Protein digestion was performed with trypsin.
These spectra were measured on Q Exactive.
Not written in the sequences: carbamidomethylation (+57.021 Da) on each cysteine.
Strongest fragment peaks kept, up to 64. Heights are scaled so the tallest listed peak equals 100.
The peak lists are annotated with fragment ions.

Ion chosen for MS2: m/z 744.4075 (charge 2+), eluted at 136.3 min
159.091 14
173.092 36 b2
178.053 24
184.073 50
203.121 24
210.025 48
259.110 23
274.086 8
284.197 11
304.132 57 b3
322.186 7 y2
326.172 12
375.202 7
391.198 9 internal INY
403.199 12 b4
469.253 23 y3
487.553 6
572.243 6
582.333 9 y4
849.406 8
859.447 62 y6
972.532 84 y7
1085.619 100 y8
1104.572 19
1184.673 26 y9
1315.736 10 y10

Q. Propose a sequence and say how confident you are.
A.
1. TAMVLINYIFFR [99%]

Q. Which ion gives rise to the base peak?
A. The peak at m/z 1085.619 is the ion y8, which here means the last 8 residues (LINYIFFR), charge 1+.

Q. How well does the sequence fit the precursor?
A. The deviation from the calculated m/z of 744.4076 is -0.1 ppm.

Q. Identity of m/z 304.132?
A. Peak m/z 304.132 -> b3: the first 3 residues (TAM), charge 1+.

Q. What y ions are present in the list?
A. y2, y3, y4, y6, y7, y8, y9 and y10.